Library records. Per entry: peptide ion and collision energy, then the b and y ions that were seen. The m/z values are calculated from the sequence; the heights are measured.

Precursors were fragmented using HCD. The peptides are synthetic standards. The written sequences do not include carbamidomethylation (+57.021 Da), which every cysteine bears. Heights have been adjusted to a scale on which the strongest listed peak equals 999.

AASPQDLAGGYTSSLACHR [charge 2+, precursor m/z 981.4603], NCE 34
143.081 39 b2
175.119 224 y1
230.114 50 b3
312.178 118 y2
455.225 66 b5
472.209 106 y3
543.246 144 y4
570.252 42 b6
656.330 64 y5
683.336 52 b7
696.838 19 y13++
743.362 91 y6
754.352 35 y14++
754.373 35 b8
830.394 141 y7
866.907 141 y16++
910.423 33 y17++
931.441 264 y8
1094.505 137 y9
1151.526 263 y10
1208.548 999 y11
1279.585 770 y12
1392.669 248 y13
1490.712 29 b16
1507.696 215 y14
1635.754 42 y15
1732.807 20 y16

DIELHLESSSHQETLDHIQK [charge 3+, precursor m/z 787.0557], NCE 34
147.113 442 y1
229.118 999 b2
275.171 397 y2
358.161 698 b3
388.255 198 y3
525.314 435 y4
608.304 209 b5
688.826 114 b12++
721.388 250 b6
753.425 100 y6
755.368 196 y13++
803.871 147 b14++
819.890 139 y14++
850.430 129 b7
854.473 217 y7
876.432 170 y15++
917.926 385 b16++
944.961 220 y16++
983.516 244 y8
1111.574 196 y9

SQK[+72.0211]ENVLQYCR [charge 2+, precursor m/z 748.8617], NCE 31
175.119 632 y1
216.098 999 b2
416.214 158 b3
419.716 76 y6++
498.213 44 y3
500.259 14 b8++
545.257 43 b4
659.299 13 b5
758.368 40 b6
1081.510 10 y8
1281.626 35 y9

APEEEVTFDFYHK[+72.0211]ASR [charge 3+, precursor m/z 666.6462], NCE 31
169.097 934 b2
175.119 567 y1
262.151 254 y2
298.140 294 b3
333.188 493 y3
335.685 386 y5++
417.217 237 y6++
427.182 138 b4
490.751 465 y7++
533.304 653 y4
548.265 358 y8++
556.225 96 b5
621.799 251 y9++
655.293 34 b6
670.363 919 y5
672.323 999 y10++
721.857 490 y11++
733.317 43 b12++
756.341 47 b7
786.378 304 y12++
833.375 9 b13++
833.426 577 y6
850.899 566 y13++
868.894 18 b14++
915.421 427 y14++
963.947 24 y15++
980.495 348 y7
1018.436 122 b9
1095.522 429 y8
1242.590 360 y9
1343.638 553 y10
1442.706 99 y11
1465.627 18 b12
1571.749 7 y12

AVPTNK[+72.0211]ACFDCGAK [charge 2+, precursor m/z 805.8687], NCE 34
147.113 311 y1
171.113 999 b2
218.150 166 y2
275.171 353 y3
621.766 178 y10++
1242.524 892 y10

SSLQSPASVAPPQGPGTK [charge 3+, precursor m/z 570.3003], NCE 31
147.113 234 y1
175.071 35 b2
248.160 24 y2
288.155 24 b3
305.182 51 y3
342.687 40 y7++
391.214 655 y8++
402.235 77 y4
416.214 16 b4
426.732 7 y9++
459.256 91 y5
503.246 34 b5
519.783 24 y11++
587.315 93 y6
600.299 12 b6
603.828 16 y13++
671.336 58 b7
684.367 258 y7
758.368 97 b8
781.420 999 y8
852.457 163 y9
857.436 5 b9
928.473 109 b10
1109.595 47 y12
1206.648 14 y13

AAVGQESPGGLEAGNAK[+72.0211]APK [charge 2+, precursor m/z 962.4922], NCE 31
143.081 64 b2
147.113 86 y1
242.150 170 b3
244.166 647 y2
299.171 128 b4
315.203 301 y3
427.230 65 b5
515.319 147 y4
556.273 168 b6
586.356 87 y5
641.344 303 y13++
643.305 146 b7
684.859 75 y14++
700.399 36 y6
757.420 217 y7
797.379 8 b9
805.394 17 b17++
813.410 13 y16++
828.457 212 y8
841.921 10 y17++
854.400 34 b10
891.455 6 y18++
957.500 199 y9
967.484 119 b11
1070.584 104 y10
1096.527 2 b12
1127.605 144 y11
1167.564 44 b13
1184.627 149 y12
1224.585 7 b14
1281.680 999 y13
1338.628 10 b15
1368.712 310 y14
1409.666 5 b16
1497.754 100 y15
1609.782 7 b17
1625.813 2 y16
1682.834 25 y17

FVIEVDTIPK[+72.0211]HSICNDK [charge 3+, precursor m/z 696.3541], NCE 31
147.113 468 y1
247.144 999 b2
262.140 43 y2
268.610 29 y4++
360.228 67 b3
376.183 91 y3
489.271 57 b4
585.782 28 y9++
692.848 11 y11++
776.424 10 b13++
1073.504 7 y8
1170.557 8 y9
1351.726 24 b11

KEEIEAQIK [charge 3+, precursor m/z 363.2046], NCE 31
147.113 999 y1
194.097 8 b3++
194.631 12 y3++
230.150 41 y4++
258.145 249 b2
260.197 184 y2
351.213 14 y6++
387.187 250 b3
388.255 263 y3
459.293 802 y4
471.251 1 b8++
500.271 315 b4
588.335 392 y5
629.314 44 b5
700.351 6 b6
828.410 32 b7

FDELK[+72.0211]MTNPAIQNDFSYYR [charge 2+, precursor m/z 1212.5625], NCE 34
175.119 131 y1
263.103 288 b2
338.182 77 y2
392.145 339 b3
501.246 53 y3
505.229 92 b4
588.278 101 y4
687.328 35 y11++
705.345 65 b5
735.346 427 y5
850.373 71 y6
964.416 154 y7
1092.474 312 y8
1205.559 194 y9
1276.596 128 y10
1373.648 999 y11
1487.691 263 y12
1588.739 321 y13
1719.780 235 y14
1919.896 43 y15

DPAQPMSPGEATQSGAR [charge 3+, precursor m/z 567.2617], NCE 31
175.119 831 y1
213.087 411 b2
246.156 440 y2
259.638 65 y5++
284.124 985 b3
303.178 570 y3
345.680 36 y7++
390.210 597 y4
412.183 999 b4
487.239 204 y10++
509.235 424 b5
518.268 753 y5
619.316 565 y6
640.276 78 b6
690.353 388 y7
727.308 234 b7
819.396 80 y8
824.361 16 b8
876.417 492 y9
881.382 107 b9
973.470 122 y10
1010.425 141 b10
1060.502 59 y11
1081.462 5 b11
1191.542 22 y12

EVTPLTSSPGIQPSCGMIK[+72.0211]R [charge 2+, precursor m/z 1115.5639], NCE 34
175.119 999 y1
229.118 566 b2
330.166 266 b3
375.235 485 y2
488.319 249 y3
641.350 151 b6
676.381 424 y5
836.412 190 y6
1318.661 465 y11